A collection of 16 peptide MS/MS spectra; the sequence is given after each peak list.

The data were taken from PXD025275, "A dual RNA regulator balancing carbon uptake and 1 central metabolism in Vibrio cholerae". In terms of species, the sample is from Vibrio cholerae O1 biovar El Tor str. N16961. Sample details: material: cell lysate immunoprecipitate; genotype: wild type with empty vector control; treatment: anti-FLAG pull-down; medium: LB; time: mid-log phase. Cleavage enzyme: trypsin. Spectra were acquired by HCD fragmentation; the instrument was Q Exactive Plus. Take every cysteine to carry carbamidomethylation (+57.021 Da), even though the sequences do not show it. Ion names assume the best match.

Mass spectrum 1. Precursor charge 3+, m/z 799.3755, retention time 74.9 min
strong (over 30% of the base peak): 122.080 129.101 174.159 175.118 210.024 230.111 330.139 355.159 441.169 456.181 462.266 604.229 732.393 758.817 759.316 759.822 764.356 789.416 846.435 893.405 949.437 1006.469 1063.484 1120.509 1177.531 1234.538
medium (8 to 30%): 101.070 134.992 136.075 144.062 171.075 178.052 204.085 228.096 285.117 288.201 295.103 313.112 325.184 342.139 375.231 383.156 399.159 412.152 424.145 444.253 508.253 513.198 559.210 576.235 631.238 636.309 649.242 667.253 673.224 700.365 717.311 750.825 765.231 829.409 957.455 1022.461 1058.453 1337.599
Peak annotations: 441.169 b4, 604.229 b5, 764.356 y7, 893.405 y8, 330.139 SNQ internal, 175.118 y1, 508.253 y4, 313.112 b3, 717.311 b6, 700.365 y7-64, 136.075 Imm-Y, 285.117 a3, 424.145 b4-17, 636.309 y5, 829.409 y8-64, 295.103 b3-18, 171.075 a2, 576.235 a5, 101.070 Imm-Q, 1337.599 y12, 444.253 y4-64
Match: [-17.0265]-QSNQYITQISTQQEGAQSVM[+15.9949]R
Estimated confidence: good
Other possibilities: none found

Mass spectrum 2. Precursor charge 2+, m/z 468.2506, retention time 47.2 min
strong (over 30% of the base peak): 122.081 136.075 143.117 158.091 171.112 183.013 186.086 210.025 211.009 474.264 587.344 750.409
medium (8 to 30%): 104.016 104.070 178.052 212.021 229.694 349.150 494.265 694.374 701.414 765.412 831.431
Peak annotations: 750.409 y6, 587.344 y5, 474.264 y4, 136.075 Imm-Y, 186.086 b2, 158.091 a2, 349.150 b3
Match: NAYLGIER
Estimated confidence: good
Other possibilities: none found

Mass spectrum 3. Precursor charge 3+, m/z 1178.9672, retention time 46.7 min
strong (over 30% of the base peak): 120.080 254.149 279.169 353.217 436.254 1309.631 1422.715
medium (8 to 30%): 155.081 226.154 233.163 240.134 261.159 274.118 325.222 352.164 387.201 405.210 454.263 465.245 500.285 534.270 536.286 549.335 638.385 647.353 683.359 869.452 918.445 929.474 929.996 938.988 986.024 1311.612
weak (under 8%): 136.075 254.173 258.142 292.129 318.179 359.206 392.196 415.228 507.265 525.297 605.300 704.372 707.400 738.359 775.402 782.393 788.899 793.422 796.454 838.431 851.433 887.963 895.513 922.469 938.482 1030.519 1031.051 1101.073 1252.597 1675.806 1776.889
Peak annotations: 120.080 Imm-F, 1422.715 b12, 279.169 y2, 254.149 PGV internal, 353.217 PGVV internal, 1309.631 b11, 155.081 PG internal, 454.263 PGVVT internal, 261.159 y2-18, 405.210 LFGS internal, 929.474 b17-18^2, 918.445 b8, 240.134 b3-18, 938.988 b17^2 M+1, 465.245 FGFL internal, 274.118 FGS-18 internal, 352.164 FGF internal, 986.024 b18-18^2, 796.454 y7, 788.899 b14^2, 938.482 b17^2, 318.179 VAF internal, 838.431 b15^2, 258.142 b3, 292.129 FGS internal, 392.196 PFF internal, 1101.073 b21-17^2, 136.075 Imm-Y, 887.963 b16^2
Match: IGSYVFNHPFFIPGVVTIASAVAFGFLFGSLFI
Estimated confidence: good
Other possibilities: none found

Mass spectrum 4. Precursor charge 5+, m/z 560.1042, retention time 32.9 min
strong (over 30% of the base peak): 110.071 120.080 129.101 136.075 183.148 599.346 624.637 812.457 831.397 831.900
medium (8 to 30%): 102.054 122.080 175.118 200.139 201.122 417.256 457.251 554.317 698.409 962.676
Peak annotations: 812.457 b7, 110.071 Imm-H, 831.900 y15^2 M+1, 599.346 b5, 831.397 y15^2, 624.637 y17^3, 698.409 b6, 102.054 Imm-E, 175.118 y1, 457.251 y4
Match: TRVELVNLPIDSAGRPNIHQEPQGR
Estimated confidence: good
Other possibilities: none found

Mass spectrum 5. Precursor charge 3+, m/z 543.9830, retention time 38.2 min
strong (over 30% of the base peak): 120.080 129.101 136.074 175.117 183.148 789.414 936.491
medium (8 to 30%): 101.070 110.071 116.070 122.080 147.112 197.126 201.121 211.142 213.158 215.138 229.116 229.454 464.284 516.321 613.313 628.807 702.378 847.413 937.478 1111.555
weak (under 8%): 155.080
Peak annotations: 120.080 Imm-F, 789.414 y7, 183.148 a2, 175.117 y1, 211.142 b2, 215.138 LT internal, 516.321 y4, 702.378 y6, 201.121 TV internal, 197.126 LT-18 internal
Match: IPLGLTVFSADNVKR
Estimated confidence: good
Other possibilities: none found

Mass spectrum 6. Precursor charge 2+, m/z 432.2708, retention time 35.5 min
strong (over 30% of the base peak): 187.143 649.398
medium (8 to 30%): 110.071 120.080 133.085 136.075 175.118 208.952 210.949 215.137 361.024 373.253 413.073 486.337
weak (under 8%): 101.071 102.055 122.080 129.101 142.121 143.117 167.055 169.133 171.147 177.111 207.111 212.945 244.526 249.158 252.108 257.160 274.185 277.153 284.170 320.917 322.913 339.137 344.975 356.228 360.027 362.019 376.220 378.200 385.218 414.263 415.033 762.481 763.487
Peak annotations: 187.143 a2, 649.398 y5, 486.337 y4, 136.075 Imm-Y, 215.137 b2, 175.118 y1, 373.253 y3, 249.158 LY-28 internal, 277.153 LY internal, 257.160 y2-17, 274.185 y2, 376.220 YLV internal, 762.481 y6, 378.200 b3, 356.228 y3-17
Match: TLYLVVR
Estimated confidence: firm
Other possibilities: none found

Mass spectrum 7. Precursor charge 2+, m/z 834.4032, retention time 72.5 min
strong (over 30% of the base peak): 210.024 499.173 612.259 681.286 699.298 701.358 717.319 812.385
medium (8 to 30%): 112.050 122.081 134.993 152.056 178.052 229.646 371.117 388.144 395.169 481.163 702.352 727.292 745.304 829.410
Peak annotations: 701.358 y6, 499.173 b5, 612.259 b6, 812.385 y7-17, 371.117 b4, 829.410 y7, 481.163 b5-18, 388.144 GSDQ internal
Match: [-17.0265]-QGSDQLQVQPSQQNK
Estimated confidence: good
Other possibilities: none found

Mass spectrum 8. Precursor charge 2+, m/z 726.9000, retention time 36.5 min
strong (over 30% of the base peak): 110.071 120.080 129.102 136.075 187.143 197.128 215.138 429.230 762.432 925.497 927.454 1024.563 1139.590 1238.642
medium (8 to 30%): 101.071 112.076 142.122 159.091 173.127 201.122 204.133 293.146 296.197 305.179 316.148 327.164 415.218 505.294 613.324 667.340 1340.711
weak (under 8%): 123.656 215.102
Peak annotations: 925.497 y9, 762.432 y8, 129.102 y1-18, 136.075 Imm-Y, 1139.590 y11, 187.143 a2, 215.138 b2, 1024.563 y10, 429.230 b4, 197.128 b2-18, 201.122 TV internal, 305.179 y3, 296.197 b3-18, 505.294 y5, 316.148 TVD internal, 173.127 TV-28 internal, 204.133 y2, 415.218 TVDV internal, 215.102 VD internal
Match: ITVDVYGSLSLTGK
Estimated confidence: firm
Other possibilities: none found

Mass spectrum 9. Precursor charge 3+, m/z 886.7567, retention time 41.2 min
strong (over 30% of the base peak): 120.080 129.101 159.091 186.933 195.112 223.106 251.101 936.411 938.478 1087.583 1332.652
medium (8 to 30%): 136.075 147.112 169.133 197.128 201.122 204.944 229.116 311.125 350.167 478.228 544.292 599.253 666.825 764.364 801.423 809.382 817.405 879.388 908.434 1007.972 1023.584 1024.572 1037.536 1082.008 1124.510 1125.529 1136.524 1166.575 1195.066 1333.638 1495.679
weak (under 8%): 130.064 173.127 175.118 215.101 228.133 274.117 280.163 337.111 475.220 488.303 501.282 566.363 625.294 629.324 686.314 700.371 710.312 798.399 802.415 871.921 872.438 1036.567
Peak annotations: 1087.583 y10, 159.091 Imm-W, 129.101 y1-18, 120.080 Imm-F, 1023.584 y10-64, 147.112 y1, 809.382 b7, 1124.510 b10, 908.434 b8, 544.292 y10^2, 710.312 b6, 488.303 y4
Match: KGDFDFVVTDWNM[+15.9949]PGM[+15.9949]QGIDLLK
Estimated confidence: good
Other possibilities: none found

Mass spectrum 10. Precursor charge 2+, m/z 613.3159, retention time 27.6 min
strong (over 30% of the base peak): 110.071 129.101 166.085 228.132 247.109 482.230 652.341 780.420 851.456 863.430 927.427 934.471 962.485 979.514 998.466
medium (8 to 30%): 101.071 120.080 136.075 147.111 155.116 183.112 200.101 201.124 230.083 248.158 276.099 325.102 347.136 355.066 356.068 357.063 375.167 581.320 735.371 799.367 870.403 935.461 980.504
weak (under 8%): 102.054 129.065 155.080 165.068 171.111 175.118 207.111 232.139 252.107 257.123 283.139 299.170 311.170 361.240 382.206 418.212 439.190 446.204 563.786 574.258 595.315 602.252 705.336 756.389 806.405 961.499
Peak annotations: 780.420 y8, 851.456 y9, 962.485 y10-17, 979.514 y10, 247.109 b2, 129.101 y1-18, 183.112 b2-64, 581.320 y5, 248.158 y2, 136.075 Imm-Y, 147.111 y1, 375.167 b3, 101.071 Imm-Q, 200.101 AGA internal, 347.136 M[+15.9949]QA internal, 961.499 y10-18, 257.123 QAG internal, 574.258 b6, 446.204 b4, 382.206 b4-64, 361.240 y3, 311.170 b3-64
Match: VM[+15.9949]QAGAAGYLTK
Estimated confidence: firm
Other possibilities: none found

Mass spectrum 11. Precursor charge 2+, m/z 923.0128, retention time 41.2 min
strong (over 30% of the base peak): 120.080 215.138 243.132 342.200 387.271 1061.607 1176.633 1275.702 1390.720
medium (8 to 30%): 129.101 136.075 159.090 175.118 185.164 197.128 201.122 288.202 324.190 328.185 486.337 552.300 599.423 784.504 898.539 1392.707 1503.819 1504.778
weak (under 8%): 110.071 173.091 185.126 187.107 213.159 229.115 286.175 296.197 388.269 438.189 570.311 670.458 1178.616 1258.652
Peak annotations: 243.132 b2, 1176.633 y10, 1390.720 y12, 342.200 b3, 1061.607 y9, 1275.702 y11, 215.138 a2, 387.271 y3, 1503.819 y13, 175.118 y1, 898.539 y8, 324.190 b3-18, 136.075 Imm-Y, 486.337 y4, 328.185 VLD internal, 288.202 y2, 201.122 LD-28 internal, 599.423 y5, 784.504 y7, 185.164 LV-28 internal, 552.300 b5-18, 213.159 LV internal, 570.311 b5, 670.458 y6, 185.126 AL internal, 229.115 LD internal
Match: ELVLDVDYNNALVVIR
Estimated confidence: firm
Other possibilities: none found

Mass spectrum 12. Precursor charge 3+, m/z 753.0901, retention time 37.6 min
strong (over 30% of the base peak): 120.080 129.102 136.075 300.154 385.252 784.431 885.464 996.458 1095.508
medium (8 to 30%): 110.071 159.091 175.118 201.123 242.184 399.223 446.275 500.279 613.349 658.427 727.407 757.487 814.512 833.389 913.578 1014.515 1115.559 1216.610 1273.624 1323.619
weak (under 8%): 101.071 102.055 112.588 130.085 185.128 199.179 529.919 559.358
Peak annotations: 385.252 y3, 885.464 y8, 784.431 y7, 120.080 Imm-F, 500.279 y4, 1115.559 y10, 658.427 b6, 1014.515 y9, 175.118 y1, 727.407 y6, 1273.624 y12, 814.512 b8, 242.184 b2, 913.578 b9, 757.487 b7, 446.275 KVFA internal, 1216.610 y11, 559.358 b5, 102.055 Imm-E
Match: IKVFAVVGVAGTTETGNIDPLR
Estimated confidence: firm
Other possibilities: none found

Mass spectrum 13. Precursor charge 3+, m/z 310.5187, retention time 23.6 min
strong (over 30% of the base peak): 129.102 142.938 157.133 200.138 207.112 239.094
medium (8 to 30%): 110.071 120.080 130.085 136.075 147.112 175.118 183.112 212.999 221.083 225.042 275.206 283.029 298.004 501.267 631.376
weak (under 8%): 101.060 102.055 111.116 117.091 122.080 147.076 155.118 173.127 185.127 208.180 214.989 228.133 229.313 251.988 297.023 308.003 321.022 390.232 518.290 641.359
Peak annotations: 157.133 a2, 129.102 y1-18, 275.206 y2, 501.267 y4-17, 631.376 y5, 147.112 y1, 130.085 y1-17, 390.232 y3, 518.290 y4, 185.127 b2
Match: ALNLQDKK
Estimated confidence: firm
Other possibilities: none found

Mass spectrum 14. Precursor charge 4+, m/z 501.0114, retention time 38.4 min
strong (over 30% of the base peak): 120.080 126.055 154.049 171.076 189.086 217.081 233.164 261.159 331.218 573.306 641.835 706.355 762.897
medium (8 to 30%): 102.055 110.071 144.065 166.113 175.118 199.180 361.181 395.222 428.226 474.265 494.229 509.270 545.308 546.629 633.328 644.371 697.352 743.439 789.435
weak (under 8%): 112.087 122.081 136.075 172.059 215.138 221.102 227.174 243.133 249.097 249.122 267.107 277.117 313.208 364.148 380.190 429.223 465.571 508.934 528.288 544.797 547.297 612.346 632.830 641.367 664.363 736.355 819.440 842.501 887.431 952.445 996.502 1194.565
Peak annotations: 189.086 a2, 120.080 Imm-F, 233.164 FL-28 internal, 217.081 b2, 573.306 y10^2, 641.835 y11^2, 261.159 FL internal, 762.897 y13^2, 331.218 y2, 706.355 y12^2, 395.222 y6^2, 166.113 y2^2, 110.071 Imm-H, 175.118 y1, 428.226 y11^3, 199.180 LL-28 internal, 697.352 y12-18^2, 789.435 y6, 546.629 y14^3, 633.328 y11-17^2, 102.055 Imm-E, 545.308 y4, 227.174 LL internal, 215.138 LE-28 internal, 267.107 EH internal, 544.797 y9^2, 380.190 LEH internal, 249.122 EF-28 internal, 819.440 y14^2, 277.117 EF internal, 641.367 y5-17, 243.133 LE internal, 249.097 EH-18 internal, 632.830 y11-18^2, 528.288 y4-17, 508.934 y13^3, 429.223 y3-17, 112.087 Imm-R-17, 313.208 y2-18, 1194.565 b11-18, 364.148 b3, 887.431 y7-17
Match: SEFLLEHGAIDMIVDRR
Estimated confidence: good
Other possibilities: SEFLLEHGALDMIVDRR (speculative)

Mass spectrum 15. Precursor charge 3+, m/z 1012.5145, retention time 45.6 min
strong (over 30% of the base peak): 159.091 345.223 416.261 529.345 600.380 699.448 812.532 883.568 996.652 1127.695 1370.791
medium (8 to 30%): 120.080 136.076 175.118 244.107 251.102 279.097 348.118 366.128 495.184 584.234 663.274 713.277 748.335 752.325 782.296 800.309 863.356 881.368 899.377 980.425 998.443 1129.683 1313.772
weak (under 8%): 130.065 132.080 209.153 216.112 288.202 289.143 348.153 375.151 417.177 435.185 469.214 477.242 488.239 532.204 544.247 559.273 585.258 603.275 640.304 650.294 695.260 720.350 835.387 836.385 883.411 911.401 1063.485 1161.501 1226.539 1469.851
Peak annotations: 883.568 y9, 699.448 y7, 600.380 y6, 812.532 y8, 996.652 y10, 1370.791 y13, 1127.695 y11, 529.345 y5, 159.091 Imm-W, 345.223 y3, 416.261 y4, 881.368 b8-18, 348.118 b3-18, 120.080 Imm-F, 1313.772 y12, 175.118 y1, 251.102 a2, 998.443 b9, 495.184 b4-18, 279.097 b2, 136.076 Imm-Y, 782.296 b7-18, 584.234 b5, 899.377 b8, 713.277 b6, 366.128 b3, 244.107 GW internal, 800.309 b7, 980.425 b9-18, 435.185 SFAE internal, 695.260 b6-18, 1469.851 y14, 348.153 FAE internal, 288.202 y2, 1161.501 b10, 216.112 GW-28 internal
Match: DYSFAESVVYGFGSGVGWMLAIVALAGIR
Estimated confidence: firm
Other possibilities: none found

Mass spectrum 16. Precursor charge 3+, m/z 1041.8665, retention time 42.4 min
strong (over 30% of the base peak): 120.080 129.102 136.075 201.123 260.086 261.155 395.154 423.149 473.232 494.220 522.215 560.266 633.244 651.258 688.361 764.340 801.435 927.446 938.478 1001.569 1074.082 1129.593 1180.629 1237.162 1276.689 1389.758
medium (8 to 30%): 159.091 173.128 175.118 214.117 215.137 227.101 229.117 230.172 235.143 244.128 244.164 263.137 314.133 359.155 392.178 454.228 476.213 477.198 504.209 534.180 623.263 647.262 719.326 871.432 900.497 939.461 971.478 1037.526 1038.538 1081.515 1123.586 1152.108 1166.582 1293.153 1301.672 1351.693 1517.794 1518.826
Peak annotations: 560.266 y5, 136.075 Imm-Y, 260.086 b3, 801.435 y7, 1180.629 y23^2, 473.232 y4, 423.149 b4, 651.258 b6, 120.080 Imm-F, 395.154 a4, 522.215 b5, 261.155 y2, 1276.689 y11, 494.220 a5, 688.361 y6, 1074.082 y20^2, 1237.162 y24^2, 129.102 y1-18, 201.123 SI internal, 1389.758 y12, 1001.569 y9, 764.340 b7, 633.244 b6-18, 1129.593 y10, 1038.538 y19^2, 1301.672 y25^2, 1517.794 y13, 229.117 VE internal, 173.128 SI-28 internal, 504.209 b5-18, 623.263 a6, 392.178 YVE internal, 900.497 y8, 235.143 YV-28 internal, 1293.153 y25-17^2, 1152.108 y22^2, 214.117 GGV internal, 359.155 y3-17, 1123.586 y21^2, 244.128 y2-17, 263.137 YV internal
Match: SGDYVEIGGVAGSVDSIQIFQTVLKSPDNK
Estimated confidence: firm
Other possibilities: none found